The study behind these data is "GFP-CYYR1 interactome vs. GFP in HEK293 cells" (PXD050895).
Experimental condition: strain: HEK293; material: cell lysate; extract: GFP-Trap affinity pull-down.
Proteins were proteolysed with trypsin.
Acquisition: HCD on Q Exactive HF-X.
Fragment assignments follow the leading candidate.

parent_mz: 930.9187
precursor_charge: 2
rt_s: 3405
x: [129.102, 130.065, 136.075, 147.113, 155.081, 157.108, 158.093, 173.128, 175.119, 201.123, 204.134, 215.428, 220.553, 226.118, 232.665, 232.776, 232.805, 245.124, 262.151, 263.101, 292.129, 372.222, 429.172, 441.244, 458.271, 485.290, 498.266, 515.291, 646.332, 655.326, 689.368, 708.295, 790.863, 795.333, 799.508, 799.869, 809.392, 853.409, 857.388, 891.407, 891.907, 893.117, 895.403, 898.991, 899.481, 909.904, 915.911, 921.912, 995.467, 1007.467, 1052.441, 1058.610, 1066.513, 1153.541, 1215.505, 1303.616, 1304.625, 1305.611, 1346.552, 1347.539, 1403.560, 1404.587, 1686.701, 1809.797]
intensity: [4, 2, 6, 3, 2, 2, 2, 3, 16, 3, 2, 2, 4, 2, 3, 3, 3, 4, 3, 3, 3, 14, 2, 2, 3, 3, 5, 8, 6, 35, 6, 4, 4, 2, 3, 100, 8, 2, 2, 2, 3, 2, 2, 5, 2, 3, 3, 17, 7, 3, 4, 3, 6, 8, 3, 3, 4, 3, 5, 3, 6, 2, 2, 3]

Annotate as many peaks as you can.
- 175.119: y1+
- 262.151: y2+
- 458.271: y4+
- 515.291: y5+
- 646.332: y6+
- 809.392: y7+
- 995.467: y8+
- 1066.513: y9+
- 1153.541: y10+
- 655.326: y11++
- 799.869: y14++
- 857.388: y15++
- 263.101: b2+
- 708.295: b6+
- 795.333: b7+
- 1052.441: b9+
- 1215.505: b10+
- 1346.552: b11+
- 1403.560: b12+
- 1686.701: b15+
- 157.108: y1-H2O+
- 158.093: y1-NH3+
- 245.124: y2-NH3+
- 441.244: y4-NH3+
- 498.266: y5-NH3+
- 790.863: y14-H2O++
- 921.912: p-H2O++
- 155.081: GP internal
- 136.075: immonium Y

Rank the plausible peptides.
1) FDSSDRSAWYMGPVSR (prob. 99%)

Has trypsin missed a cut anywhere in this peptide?
The chain stayed uncut after R6, which makes 1.